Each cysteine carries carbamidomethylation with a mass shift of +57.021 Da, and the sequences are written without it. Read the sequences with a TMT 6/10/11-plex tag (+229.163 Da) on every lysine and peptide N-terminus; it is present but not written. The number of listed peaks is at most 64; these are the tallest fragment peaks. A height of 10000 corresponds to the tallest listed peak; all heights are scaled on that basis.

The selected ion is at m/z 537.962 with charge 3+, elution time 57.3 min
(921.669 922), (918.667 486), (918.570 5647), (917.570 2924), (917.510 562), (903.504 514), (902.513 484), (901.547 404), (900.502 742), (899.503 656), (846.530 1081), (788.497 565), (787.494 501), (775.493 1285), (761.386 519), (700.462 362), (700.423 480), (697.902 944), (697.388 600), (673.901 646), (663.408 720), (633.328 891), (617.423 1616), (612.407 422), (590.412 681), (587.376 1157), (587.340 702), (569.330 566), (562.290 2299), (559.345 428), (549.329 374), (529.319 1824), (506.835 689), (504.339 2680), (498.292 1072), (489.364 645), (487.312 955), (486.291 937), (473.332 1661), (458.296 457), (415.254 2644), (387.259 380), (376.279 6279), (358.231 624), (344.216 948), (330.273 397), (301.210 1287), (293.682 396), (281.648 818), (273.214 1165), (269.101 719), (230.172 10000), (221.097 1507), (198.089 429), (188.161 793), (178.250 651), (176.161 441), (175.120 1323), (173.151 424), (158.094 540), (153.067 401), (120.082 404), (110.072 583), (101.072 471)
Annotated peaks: 376.279 -> y1 | 504.339 -> y2 | 617.423 -> y3 | 344.216 -> b1 | 415.254 -> b2 | 562.290 -> b3 | 633.328 -> b4 | 761.386 -> b5 | 487.312 -> y2-NH3 | 700.462 -> y4-CH4SO | 787.494 -> y5-CH4SO | 498.292 -> b3-CH4SO | 569.330 -> b4-CH4SO | 697.388 -> b5-CH4SO | 387.259 -> a2 | 101.072 -> imm(Q) | 230.172 -> cleaved tag
Assignment: NAM[+15.9949]AQSM[+15.9949]LQK
Confidence in the match: almost certain, 99%
PTMs: oxidation on M3 and oxidation on M7
Molecular formula: C61[13C]8H120N16[15N]2O21S2
Calculated mass: 1610.8526 Da
Intensity explained: 44%
Cleavages seen: 8 of 9
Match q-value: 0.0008
Taxon: Desulfitobacterium hafniense
Order not shown by the fragments: S6-M7

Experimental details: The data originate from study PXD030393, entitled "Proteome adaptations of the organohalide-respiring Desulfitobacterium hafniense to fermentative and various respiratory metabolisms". The origin of the sample is Desulfitobacterium hafniense DCB-2. Conditions of this sample: strain: DCB-2; material: cells; extract: OFF-Gel peptide fraction; fraction: 12. The digest was prepared with trypsin. Instrument: Orbitrap Fusion Lumos (fragmentation by HCD).